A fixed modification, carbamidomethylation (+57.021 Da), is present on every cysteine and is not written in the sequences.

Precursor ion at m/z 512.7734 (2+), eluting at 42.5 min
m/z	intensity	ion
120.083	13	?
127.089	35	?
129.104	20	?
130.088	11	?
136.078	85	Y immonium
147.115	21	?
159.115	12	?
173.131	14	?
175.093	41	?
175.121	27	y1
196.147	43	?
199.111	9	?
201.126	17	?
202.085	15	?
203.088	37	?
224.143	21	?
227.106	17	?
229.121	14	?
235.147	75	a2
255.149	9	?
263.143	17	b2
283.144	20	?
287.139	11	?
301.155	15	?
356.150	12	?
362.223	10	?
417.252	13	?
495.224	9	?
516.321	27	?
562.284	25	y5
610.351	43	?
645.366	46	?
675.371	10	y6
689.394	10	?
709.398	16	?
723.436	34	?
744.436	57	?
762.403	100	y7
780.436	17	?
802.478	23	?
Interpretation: YVSIANAMR
Assignment confidence: 0.99
Chemical formula: C44H73N13O13S | Mass error: +14.7 ppm | Share of listed intensity explained: 32% | Backbone bonds with an ion: 4 of 8 | Neutral mass: 1023.532 Da | Residues the ladder does not order: Y1-V2, A5-M8

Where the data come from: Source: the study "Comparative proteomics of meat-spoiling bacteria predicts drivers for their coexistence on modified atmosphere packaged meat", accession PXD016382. Sample conditions: material: bacterial cells; medium: meat simulation medium; time: exponential growth phase. Peptides were generated by digestion with trypsin. Data were collected with HCD fragmentation on Q Exactive HF-X.